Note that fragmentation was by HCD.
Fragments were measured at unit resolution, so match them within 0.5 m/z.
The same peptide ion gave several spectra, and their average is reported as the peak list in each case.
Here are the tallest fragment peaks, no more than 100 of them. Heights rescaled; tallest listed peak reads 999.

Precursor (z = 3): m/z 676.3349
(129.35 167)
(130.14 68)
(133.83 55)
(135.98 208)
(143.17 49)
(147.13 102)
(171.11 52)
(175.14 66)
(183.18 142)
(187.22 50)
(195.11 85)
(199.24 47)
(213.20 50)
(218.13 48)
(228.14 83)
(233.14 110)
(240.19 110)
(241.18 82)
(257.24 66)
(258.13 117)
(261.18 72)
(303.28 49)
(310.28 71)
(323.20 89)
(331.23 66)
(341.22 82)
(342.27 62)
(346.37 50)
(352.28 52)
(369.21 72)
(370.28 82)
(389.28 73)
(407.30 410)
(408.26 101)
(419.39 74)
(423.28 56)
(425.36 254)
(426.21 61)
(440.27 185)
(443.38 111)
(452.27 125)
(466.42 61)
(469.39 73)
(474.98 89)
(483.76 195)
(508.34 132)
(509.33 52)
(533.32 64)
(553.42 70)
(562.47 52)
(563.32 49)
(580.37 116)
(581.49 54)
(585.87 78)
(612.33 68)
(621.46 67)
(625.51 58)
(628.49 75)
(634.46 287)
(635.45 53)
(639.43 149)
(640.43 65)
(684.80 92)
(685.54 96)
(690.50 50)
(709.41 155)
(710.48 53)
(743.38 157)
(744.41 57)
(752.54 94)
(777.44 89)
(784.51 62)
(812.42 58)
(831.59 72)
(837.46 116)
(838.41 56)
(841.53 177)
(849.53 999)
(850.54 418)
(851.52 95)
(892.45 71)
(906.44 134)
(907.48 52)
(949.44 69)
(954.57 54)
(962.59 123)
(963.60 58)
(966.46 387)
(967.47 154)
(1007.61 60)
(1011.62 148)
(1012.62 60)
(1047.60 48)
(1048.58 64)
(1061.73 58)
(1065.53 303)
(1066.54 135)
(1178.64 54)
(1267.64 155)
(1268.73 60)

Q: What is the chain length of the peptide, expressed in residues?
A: 17 residues in total.

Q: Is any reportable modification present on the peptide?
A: The answer is no.

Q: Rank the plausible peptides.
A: GHQEQEQEVIPLMTPYK
Match probability: 0.99
Also possible: n/a

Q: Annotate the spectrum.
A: 147.13 y1, 195.11 b2, 310.28 y2, 323.20 b3, 389.28 y3-18, 407.30 y3, 408.26 y3+i, 425.36 y7^2, 452.27 b4, 474.98 b8-18^2, 483.76 b8^2, 508.34 y4, 509.33 y4+i, 533.32 b9^2, 580.37 b5, 581.49 b5+i, 621.46 y5-18, 639.43 y5, 640.43 y5+i, 709.41 b6, 710.48 b6+i, 752.54 y6, 831.59 y7-18, 837.46 b7, 838.41 b7+i, 849.53 y7, 850.54 y7+i, 949.44 b8-17, 962.59 y8, 963.60 y8+i, 966.46 b8, 967.47 b8+i, 1061.73 y9, 1065.53 b9, 1066.54 b9+i, 1178.64 b10

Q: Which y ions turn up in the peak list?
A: y1, y2, y3, y4, y5, y6, y7, y8 and y9.